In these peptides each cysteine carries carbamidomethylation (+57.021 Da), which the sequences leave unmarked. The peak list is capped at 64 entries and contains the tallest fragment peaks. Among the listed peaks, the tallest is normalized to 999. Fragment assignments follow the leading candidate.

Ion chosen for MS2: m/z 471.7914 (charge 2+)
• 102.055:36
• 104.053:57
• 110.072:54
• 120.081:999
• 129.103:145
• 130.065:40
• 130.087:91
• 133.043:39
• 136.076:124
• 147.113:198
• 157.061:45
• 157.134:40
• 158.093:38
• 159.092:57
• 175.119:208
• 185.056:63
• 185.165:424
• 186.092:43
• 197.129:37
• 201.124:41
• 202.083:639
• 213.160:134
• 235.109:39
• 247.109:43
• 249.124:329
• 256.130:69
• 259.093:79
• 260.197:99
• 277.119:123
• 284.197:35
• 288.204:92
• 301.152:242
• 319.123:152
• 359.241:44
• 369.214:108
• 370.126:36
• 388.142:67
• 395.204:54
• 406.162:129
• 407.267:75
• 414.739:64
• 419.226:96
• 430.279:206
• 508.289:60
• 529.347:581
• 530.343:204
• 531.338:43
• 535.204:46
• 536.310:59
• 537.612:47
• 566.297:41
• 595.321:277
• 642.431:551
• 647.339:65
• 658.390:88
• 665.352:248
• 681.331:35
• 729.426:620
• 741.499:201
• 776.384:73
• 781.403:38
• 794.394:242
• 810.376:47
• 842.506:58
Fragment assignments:
175.119: y1 +R
359.241: y3 +LA
430.279: y4 +A
529.347: y5 +V
642.431: y6 +I
741.499: y7 +V
202.083: b2 +SN
301.152: b3 +V
158.093: y1-NH3
185.056: b2-NH3
284.197: IVA internal
ID: SNVIVALAR [0.99]
Elemental formula: C41H75N13O12
Calculated mass: 941.5658 Da
Precursor error: +2.6 ppm
Explained intensity: 30%
Backbone bonds with an ion: 6 of 8
Source protein: Sortilin-related receptor (SORL1, Q92673)
Residues: 114-122
Taxon: Homo sapiens

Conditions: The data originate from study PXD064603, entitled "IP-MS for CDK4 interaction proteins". Sample organism: Homo sapiens. The sample: strain: HEK-293T; material: cells; genotype: Flag-CDK4 overexpression; treatment: anti-Flag immunoprecipitation; time: 48 h after transfection; extract: Flag M2-agarose pull-down, SDS-PAGE. The digestion used trypsin. Mass spectrometer Orbitrap Fusion Lumos, fragmentation HCD.